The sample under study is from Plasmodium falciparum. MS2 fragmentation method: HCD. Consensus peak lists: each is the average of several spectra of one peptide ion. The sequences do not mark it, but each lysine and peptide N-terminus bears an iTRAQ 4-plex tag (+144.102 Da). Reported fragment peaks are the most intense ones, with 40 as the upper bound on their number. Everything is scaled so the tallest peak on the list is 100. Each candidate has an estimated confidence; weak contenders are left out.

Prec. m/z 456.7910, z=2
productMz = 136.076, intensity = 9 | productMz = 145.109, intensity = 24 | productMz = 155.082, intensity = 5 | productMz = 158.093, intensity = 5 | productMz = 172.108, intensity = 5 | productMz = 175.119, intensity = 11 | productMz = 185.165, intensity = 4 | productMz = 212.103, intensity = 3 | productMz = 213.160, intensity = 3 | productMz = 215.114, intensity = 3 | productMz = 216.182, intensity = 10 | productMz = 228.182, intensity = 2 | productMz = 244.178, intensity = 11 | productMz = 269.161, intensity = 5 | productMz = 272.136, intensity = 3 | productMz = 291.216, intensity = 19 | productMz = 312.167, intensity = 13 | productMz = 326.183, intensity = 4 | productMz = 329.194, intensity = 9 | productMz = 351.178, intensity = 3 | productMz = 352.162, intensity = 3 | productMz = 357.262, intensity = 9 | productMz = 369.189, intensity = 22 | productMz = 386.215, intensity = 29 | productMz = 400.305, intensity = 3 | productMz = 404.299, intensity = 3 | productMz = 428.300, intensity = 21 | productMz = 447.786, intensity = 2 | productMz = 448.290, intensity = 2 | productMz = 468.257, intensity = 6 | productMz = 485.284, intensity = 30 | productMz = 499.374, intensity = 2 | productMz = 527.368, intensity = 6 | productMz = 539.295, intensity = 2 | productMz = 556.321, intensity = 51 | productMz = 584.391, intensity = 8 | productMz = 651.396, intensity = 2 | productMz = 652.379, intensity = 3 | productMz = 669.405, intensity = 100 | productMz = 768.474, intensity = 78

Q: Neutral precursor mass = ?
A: 911.567 Da, found by subtracting 1.00728 from the m/z and multiplying the difference by 2.

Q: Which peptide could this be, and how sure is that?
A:
1. VLAVGPGR, 99%

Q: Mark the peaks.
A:
m/z 145.11: cleaved tag
m/z 155.08: int GP
m/z 158.09: y1-NH3
m/z 175.12: y1
m/z 212.10: int GPG
m/z 215.11: y2-NH3
m/z 216.18: a1
m/z 244.18: b1
m/z 312.17: y3-NH3
m/z 329.19: y3
m/z 357.26: b2
m/z 369.19: y4-NH3
m/z 386.22: y4
m/z 400.31: a3
m/z 428.30: b3
m/z 447.79: precursor-H2O++
m/z 448.29: precursor-H2O++ iso1
m/z 468.26: y5-NH3
m/z 485.28: y5
m/z 499.37: a4
m/z 527.37: b4
m/z 539.30: y6-NH3
m/z 556.32: y6
m/z 584.39: b5
m/z 652.38: y7-NH3
m/z 669.41: y7